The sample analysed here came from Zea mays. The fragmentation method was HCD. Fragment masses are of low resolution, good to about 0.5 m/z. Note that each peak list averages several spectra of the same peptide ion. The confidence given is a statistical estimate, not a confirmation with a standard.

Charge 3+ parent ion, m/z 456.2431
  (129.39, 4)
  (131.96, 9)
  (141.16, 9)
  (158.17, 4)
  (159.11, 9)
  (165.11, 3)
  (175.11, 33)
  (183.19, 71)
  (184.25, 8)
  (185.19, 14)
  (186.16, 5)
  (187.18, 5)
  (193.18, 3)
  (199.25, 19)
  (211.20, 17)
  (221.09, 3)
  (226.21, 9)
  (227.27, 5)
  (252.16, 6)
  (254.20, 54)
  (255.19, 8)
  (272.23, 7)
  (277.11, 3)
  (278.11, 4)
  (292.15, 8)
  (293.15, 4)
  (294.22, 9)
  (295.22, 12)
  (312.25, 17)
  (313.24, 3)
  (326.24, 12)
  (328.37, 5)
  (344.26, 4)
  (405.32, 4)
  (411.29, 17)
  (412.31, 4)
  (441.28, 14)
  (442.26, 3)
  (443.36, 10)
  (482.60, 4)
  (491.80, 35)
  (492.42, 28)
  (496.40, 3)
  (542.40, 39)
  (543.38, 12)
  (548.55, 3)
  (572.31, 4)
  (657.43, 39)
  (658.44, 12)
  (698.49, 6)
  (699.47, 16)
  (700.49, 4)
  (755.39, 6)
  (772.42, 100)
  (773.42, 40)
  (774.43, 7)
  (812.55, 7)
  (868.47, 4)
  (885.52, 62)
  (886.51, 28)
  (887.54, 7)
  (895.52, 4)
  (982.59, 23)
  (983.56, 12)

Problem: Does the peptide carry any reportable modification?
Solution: Modifications to report: none.

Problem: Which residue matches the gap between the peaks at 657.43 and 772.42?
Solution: For a gap of 114.99, the match is aspartate (D), with residue mass 115.03.

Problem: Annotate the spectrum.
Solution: 175.11 y1, 312.25 y2, 411.29 y3, 542.40 y4, 657.43 y5, 772.42 y6, 885.52 y7, 443.36 y7^2, 982.59 y8, 491.80 y8^2, 548.55 y9^2, 159.11 b2, 272.23 b3, 158.17 y1-17, 294.22 y2-18, 295.22 y2-17, 755.39 y6-17, 868.47 y7-17, 141.16 b2-18, 254.20 b3-18, 412.31 y3 iso1, 543.38 y4 iso1, 658.44 y5 iso1, 773.42 y6 iso1, 886.51 y7 iso1, 983.56 y8 iso1

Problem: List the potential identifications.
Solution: GTIIPLDDMVHR
Estimated confidence: almost certain

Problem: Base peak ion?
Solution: m/z 772.42 = y6; the last 6 residues (DDMVHR), charge 1+.

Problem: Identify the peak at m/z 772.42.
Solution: m/z: 772.42 | Ion: y6 | Description: the last 6 residues (DDMVHR), charge 1+